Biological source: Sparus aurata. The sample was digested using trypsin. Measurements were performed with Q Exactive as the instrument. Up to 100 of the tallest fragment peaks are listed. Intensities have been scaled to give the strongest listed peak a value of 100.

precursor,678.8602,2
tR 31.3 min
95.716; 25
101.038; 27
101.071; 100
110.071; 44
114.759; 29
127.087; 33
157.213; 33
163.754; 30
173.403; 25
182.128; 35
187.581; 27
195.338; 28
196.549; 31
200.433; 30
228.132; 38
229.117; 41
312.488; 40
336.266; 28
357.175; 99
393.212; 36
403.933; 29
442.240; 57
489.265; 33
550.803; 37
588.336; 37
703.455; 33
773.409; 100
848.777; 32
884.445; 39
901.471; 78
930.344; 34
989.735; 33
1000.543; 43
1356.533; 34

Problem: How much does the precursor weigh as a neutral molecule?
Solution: 1355.706 Da = 2 × (m/z − 1.00728).

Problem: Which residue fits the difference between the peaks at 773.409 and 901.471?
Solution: Subtraction gives 128.062, which matches the residue mass of glutamine (Q) (128.059).

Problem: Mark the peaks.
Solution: y7 773.409 | immonium Q 101.071 | b3 357.175 | y8 901.471 | y9 1000.543 | b2 229.117 | y8-17 884.445 | y5 588.336 | y4 489.265

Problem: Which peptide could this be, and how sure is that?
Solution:
  LDQVQGQVNEVK (firm, 99%)